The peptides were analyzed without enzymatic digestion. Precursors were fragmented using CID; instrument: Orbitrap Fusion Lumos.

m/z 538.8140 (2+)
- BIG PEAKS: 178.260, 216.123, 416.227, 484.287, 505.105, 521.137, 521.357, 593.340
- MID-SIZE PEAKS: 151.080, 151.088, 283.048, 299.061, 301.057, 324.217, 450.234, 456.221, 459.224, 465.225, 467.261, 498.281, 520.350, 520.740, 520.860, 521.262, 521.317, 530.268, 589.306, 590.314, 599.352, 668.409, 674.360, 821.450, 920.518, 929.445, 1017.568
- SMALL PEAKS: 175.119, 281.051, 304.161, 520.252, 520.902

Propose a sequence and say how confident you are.
RVIDLAFSR
Probability: 0.99
Lower-ranked matches: none in contention

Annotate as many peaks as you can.
175.119,y1
467.261,b4-NH3
484.287,b4
593.340,y5
668.409,b6
821.450,y7
920.518,y8

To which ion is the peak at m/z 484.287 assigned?
m/z 484.287, ion b4, the first 4 residues (RVID), charge 1+.

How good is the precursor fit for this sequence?
The calculated value is m/z 538.8142, and the resulting error is -0.4 ppm.

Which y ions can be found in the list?
y1, y5, y7 and y8.